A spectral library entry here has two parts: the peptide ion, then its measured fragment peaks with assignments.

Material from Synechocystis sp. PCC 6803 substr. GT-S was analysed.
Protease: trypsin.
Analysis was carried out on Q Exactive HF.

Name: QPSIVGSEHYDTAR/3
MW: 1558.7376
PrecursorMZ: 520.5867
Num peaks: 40
110.071 146 immonium H
120.080 183
129.102 75
136.075 104 immonium Y
147.112 104
167.055 244
171.112 105
173.128 174
175.119 270 y1+
199.107 95
201.123 73
299.061 539
301.059 393
347.203 76 y3+
360.030 85
362.261 169
381.680 102 y6++
403.228 187
416.037 147
417.036 158
441.792 162
462.232 77 y4+
462.768 110
502.799 80
503.303 103
511.810 94
514.582 383 p-H2O+++
518.228 330 y9++
522.305 999
531.288 180
559.359 91
567.760 265 y10++
625.294 161 y5+
639.440 88
678.354 330
724.415 96
763.360 107
780.393 79 b8-H2O+
844.486 195
945.537 190
Match probability: 0.99